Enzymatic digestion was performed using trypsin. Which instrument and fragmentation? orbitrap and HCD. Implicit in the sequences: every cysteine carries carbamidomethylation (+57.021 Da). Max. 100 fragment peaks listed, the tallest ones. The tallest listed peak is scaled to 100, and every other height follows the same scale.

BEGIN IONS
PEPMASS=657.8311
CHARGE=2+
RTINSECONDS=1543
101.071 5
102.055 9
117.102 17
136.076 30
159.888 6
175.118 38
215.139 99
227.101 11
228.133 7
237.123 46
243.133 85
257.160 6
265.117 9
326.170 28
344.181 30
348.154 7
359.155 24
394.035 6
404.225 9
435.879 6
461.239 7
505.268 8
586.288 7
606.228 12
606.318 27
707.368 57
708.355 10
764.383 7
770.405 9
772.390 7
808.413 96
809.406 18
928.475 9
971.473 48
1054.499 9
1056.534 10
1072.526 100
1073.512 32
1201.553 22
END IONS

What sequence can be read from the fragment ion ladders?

The precursor at m/z 657.8311, charge 2+, has a neutral mass of 1313.648 Da.

y fragments, read from the C-terminus, starting with one water and one proton (19.018):
y1 175.118: +156.100 = R
y 404.225: +229.107 = tentatively Q + T, order unknown
y 505.268: +101.043 = T
y 606.318: +101.050 = T
y 707.368: +101.050 = T
y 808.413: +101.045 = T
y 971.473: +163.060 = Y
y 1072.526: +101.053 = T
y 1201.553: +129.027 = E
From: last y ion; to: whole peptide (MH+); difference: 113.10 = L/I

b series, N-terminal residue first, counted from a proton (1.007):
b2 243.133: +242.126 = tentatively E + L/I, or K + N, order unknown
b3 344.181: +101.048 = T

So far the sequence reads LETYTTTT(229.107 Da)R, with masses in place of the unread parts. L stands for leucine or isoleucine, which have the same mass.

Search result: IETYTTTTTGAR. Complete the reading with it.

The gap of 229.107 is TGA, calculated 229.106.
The peptide's calculated mass is 1313.646 Da.

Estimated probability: 99%
Ion assignments: {"175.118": "y1", "404.225": "y4", "505.268": "y5", "606.318": "y6", "707.368": "y7", "808.413": "y8", "971.473": "y9", "1072.526": "y10", "1201.553": "y11", "243.133": "b2", "344.181": "b3", "1054.499": "y10-18", "326.170": "b3-18", "215.139": "a2", "237.123": "int TY-28", "265.117": "int TY", "102.055": "E immonium", "136.076": "Y immonium"}